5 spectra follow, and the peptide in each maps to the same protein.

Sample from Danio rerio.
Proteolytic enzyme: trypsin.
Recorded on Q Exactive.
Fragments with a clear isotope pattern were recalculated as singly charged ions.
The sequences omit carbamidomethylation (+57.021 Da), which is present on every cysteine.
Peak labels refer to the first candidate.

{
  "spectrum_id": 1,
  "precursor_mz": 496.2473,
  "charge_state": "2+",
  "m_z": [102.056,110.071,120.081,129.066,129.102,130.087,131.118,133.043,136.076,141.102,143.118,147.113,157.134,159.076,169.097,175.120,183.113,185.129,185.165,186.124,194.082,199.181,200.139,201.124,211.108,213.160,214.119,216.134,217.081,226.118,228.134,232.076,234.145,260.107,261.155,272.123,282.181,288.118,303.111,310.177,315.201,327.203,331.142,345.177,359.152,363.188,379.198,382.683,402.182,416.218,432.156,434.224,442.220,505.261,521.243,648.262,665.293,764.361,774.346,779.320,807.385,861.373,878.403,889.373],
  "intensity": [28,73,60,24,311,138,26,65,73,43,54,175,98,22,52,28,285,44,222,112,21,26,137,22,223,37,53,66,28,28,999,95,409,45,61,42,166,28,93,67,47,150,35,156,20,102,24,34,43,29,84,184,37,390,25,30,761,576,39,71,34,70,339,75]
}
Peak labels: 147.113 (y1 +K), 234.145 (y2 +S), 363.188 (y3 +E), 434.224 (y4 +A), 505.261 (y5 +A), 665.293 (y6 +C), 764.361 (y7 +V), 382.683 (y7^2), 878.403 (y8 +N), 228.134 (b2 +LN), 327.203 (b3 +V), 129.102 (y1-H2O), 130.087 (y1-NH3), 216.134 (y2-H2O), 345.177 (y3-H2O), 416.218 (y4-H2O), 648.262 (y6-NH3), 861.373 (y8-NH3), 211.108 (b2-NH3), 310.177 (b3-NH3), 200.139 (a2), 186.124 (int. NV-CO), 214.119 (int. NV), 217.081 (int. ES), 232.076 (int. CA), 260.107 (int. VC), 272.123 (int. AAE), 288.118 (int. AES), 303.111 (int. CAA), 331.142 (int. VCA), 402.182 (int. VCAA), 432.156 (int. CAAE), 102.056 (Imm-E), 133.043 (Imm-C(cam))
Putative peptide: LNVCAAESK
How sure: 99%

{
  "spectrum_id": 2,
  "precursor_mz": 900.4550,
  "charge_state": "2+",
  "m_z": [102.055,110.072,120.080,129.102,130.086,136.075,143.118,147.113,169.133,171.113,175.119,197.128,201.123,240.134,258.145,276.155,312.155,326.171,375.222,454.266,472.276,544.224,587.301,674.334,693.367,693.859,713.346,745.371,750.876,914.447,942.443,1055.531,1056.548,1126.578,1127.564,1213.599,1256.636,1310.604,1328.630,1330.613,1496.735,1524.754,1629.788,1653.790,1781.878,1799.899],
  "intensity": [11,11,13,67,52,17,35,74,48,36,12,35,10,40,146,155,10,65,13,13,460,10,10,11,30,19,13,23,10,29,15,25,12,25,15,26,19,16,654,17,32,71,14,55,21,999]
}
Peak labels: 147.113 (y1 +K), 276.155 (y2 +E), 375.222 (y3 +V), 472.276 (y4 +P), 587.301 (y5 +D), 674.334 (y6 +S), 745.371 (y7 +A), 693.367 (y12^2), 750.876 (y13^2 +D), 1629.788 (y14 +E), 171.113 (b2 +AV), 544.224 (b5 +EDE), 942.443 (b8 +LRE), 1055.531 (b9 +I), 1126.578 (b10 +A), 1213.599 (b11 +S), 1328.630 (b12 +D), 713.346 (b13^2 +P), 1524.754 (b14 +V), 1653.790 (b15 +E), 129.102 (y1-H2O), 130.086 (y1-NH3), 258.145 (y2-H2O), 454.266 (y4-H2O), 1310.604 (b12-H2O), 143.118 (a2), 1799.899 (p), 169.133 (int. PV-CO), 197.128 (int. PV), 312.155 (int. DPV), 326.171 (int. PVE), 102.055 (Imm-E)
Putative peptide: AVEDELREIASDPVEK
How sure: 99%

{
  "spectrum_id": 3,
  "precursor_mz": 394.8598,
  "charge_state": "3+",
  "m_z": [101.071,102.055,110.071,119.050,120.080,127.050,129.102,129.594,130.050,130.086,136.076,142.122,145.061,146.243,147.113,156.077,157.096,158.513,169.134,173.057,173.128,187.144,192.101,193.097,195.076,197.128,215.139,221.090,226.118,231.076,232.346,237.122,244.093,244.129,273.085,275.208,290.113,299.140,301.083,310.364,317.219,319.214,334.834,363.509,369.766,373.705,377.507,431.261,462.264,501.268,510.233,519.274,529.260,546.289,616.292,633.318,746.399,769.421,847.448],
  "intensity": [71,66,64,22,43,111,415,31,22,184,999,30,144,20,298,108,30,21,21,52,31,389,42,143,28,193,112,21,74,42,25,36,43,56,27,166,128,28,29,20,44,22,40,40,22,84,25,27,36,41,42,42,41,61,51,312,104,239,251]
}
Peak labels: 147.113 (y1 +K), 275.208 (y2 +K), 519.274 (y4 +ED), 633.318 (y5 +N), 746.399 (y6 +L), 373.705 (y6^2), 847.448 (y7 +T), 173.057 (b2 +DG), 129.102 (y1-H2O), 130.086 (y1-NH3), 129.594 (y2-NH3^2), 501.268 (y4-H2O), 616.292 (y5-NH3), 145.061 (a2), 187.144 (int. TL-CO), 193.097 (int. GY-CO), 197.128 (int. TL-H2O), 215.139 (int. TL), 221.090 (int. GY), 244.093 (int. NE), 244.129 (int. DK), 102.055 (Imm-E), 136.076 (Imm-Y)
Putative peptide: DGYTLNEDKK
How sure: 99%

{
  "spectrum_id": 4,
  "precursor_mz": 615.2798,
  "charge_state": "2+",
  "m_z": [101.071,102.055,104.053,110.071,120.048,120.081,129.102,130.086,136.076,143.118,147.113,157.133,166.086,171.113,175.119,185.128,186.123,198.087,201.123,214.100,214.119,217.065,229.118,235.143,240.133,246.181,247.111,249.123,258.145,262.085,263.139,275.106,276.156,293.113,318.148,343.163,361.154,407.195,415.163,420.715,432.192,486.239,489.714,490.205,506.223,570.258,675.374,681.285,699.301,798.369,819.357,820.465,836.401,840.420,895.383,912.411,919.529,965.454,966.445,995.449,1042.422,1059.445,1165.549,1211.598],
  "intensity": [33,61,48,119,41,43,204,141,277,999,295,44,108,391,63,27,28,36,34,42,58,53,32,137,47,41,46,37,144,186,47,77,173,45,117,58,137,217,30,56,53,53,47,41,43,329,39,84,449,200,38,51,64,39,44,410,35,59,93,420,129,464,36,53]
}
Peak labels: 147.113 (y1 +K), 276.156 (y2 +E), 407.195 (y3 +M), 570.258 (y4 +Y), 699.301 (y5 +E), 798.369 (y6 +V), 912.411 (y7 +N), 1059.445 (y8 +M[Oxidation]), 171.113 (b2 +AV), 318.148 (b3 +M[Oxidation]), 432.192 (b4 +N), 129.102 (y1-H2O), 130.086 (y1-NH3), 258.145 (y2-H2O), 681.285 (y5-H2O), 895.383 (y7-NH3), 995.449 (y8-CH4SO), 1042.422 (y8-NH3), 415.163 (b4-NH3), 143.118 (a2), 186.123 (int. NV-CO), 201.123 (int. VE-CO), 214.119 (int. NV), 229.118 (int. VE), 247.111 (int. VM[Oxidation]), 262.085 (int. M[Oxidation]N), 293.113 (int. EY), 343.163 (int. NVE), 361.154 (int. VM[Oxidation]N), 506.223 (int. NVEY), 102.055 (Imm-E), 104.053 (Imm-M), 136.076 (Imm-Y)
Putative peptide: AVM[Oxidation]NVEYMEK
How sure: 99%

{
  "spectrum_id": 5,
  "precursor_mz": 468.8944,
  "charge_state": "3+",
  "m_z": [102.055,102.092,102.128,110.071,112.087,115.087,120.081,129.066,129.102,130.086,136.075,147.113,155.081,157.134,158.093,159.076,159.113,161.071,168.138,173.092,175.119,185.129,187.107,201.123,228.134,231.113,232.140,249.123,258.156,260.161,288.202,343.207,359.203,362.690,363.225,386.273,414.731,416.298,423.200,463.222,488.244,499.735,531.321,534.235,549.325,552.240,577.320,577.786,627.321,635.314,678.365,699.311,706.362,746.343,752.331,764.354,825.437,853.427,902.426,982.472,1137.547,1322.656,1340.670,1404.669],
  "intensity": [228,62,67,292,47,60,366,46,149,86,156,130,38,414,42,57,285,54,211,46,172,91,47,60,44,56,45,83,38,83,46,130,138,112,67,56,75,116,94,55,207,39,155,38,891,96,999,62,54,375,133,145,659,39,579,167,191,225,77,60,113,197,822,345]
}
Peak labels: 175.119 (y1 +R), 423.200 (y3 +TM[Oxidation]), 552.240 (y4 +E), 699.311 (y5 +F), 187.107 (b2 +SV), 343.207 (b3 +R), 577.320 (b5 +PH), 706.362 (b6 +E), 853.427 (b7 +F), 982.472 (b8 +E), 158.093 (y1-NH3), 258.156 (y2-CH4SO), 359.203 (y3-CH4SO), 488.244 (y4-CH4SO), 534.235 (y4-H2O), 635.314 (y5-CH4SO), 764.354 (y6-CH4SO), 159.113 (a2), 549.325 (a5), 678.365 (a6), 825.437 (a7), 463.222 (p-NH3^3), 1404.669 (p), 102.055 (Imm-E), 110.071 (Imm-H), 112.087 (Imm-R-NH3), 120.081 (Imm-F)
Putative peptide: SVRPHEFETM[Oxidation]R
How sure: 99%

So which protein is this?
Matrilin-4 isoform X1 (matn4, A0AC58JRA4).

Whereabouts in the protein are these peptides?
SVRPHEFETMR (45-55), DGYTLNEDKK (610-619), AVMNVEYMEK (778-787), AVEDELREIASDPVEK (854-869), LNVCAAESK (889-897).

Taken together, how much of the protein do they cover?
Coverage = 56/944 residues = 6%.